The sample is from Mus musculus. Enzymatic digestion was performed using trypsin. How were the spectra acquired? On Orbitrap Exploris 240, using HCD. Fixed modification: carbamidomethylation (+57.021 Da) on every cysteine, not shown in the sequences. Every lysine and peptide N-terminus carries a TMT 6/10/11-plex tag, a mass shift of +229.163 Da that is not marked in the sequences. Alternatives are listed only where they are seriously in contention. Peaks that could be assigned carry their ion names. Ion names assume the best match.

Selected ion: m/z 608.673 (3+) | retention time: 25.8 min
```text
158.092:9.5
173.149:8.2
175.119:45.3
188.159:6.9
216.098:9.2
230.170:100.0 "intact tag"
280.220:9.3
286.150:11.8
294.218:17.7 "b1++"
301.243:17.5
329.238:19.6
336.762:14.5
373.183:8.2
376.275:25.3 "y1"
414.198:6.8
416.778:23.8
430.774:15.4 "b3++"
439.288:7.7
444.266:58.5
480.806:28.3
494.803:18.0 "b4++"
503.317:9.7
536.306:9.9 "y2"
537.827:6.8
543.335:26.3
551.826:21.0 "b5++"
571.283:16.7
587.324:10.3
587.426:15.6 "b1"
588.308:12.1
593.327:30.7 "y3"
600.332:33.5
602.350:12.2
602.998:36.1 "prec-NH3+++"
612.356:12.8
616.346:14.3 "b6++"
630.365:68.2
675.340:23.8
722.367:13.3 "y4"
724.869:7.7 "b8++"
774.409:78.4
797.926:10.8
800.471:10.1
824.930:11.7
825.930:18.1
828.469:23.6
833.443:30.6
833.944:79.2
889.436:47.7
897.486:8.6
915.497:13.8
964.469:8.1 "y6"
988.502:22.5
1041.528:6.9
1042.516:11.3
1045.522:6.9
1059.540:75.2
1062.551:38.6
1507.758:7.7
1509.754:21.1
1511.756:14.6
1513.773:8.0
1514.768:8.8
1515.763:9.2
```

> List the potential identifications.
KLCQNEGCK
Reliability: 0.99

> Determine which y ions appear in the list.
y1, y2, y3, y4 and y6.

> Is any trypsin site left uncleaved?
The count is 1, after K1.

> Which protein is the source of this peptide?
Microsomal triglyceride transfer protein large subunit (Mttp, O08601), residues 438 to 446.